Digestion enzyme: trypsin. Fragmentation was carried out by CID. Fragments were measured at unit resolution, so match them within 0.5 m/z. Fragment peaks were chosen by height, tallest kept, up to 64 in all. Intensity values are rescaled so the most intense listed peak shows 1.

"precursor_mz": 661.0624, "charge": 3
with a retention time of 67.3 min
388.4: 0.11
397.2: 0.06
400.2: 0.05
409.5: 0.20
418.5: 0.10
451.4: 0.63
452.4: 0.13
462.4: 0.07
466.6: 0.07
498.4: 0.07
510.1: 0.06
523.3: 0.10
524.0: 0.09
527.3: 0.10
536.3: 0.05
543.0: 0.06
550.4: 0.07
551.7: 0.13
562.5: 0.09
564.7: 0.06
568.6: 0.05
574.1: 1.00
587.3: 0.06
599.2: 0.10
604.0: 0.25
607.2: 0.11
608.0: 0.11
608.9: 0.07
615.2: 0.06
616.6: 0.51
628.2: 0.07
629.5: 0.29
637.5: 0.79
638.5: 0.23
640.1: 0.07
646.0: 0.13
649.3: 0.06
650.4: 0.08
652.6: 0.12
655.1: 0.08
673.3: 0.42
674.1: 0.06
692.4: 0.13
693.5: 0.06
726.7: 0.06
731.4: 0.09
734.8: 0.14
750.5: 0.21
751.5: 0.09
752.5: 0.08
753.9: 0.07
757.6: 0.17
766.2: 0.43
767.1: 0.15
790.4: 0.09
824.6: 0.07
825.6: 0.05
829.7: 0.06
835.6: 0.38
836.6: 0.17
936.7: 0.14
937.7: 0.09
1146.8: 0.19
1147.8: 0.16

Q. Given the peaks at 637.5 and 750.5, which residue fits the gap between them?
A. Spacing 113.0 -> leucine or isoleucine (L/I), residue mass 113.1.

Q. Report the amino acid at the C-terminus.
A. K = lysine.

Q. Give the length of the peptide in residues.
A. It has 12 residues.

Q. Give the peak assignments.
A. b_5++ (418.5) | y_1 (451.4) | y_1 13C (452.4) | b_7++ (523.3) | y_8+++ (527.3) | b_8-H2O++ (543.0) | y_7++ (574.1) | y_10+++ (604.0) | b_9++ (616.6) | y_2 (637.5) | y_2 13C (638.5) | b_10++ (673.3) | y_3 (750.5) | y_3 13C (751.5) | b_11++ (766.2) | y_8++ (790.4) | b_5 (835.6) | b_5 13C (836.6) | y_5 (936.7) | y_5 13C (937.7) | y_7 (1146.8) | y_7 13C (1147.8)

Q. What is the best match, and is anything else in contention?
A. TATEK[TMTpro]PLGELWK[TMTpro]
Certainty: high, 99%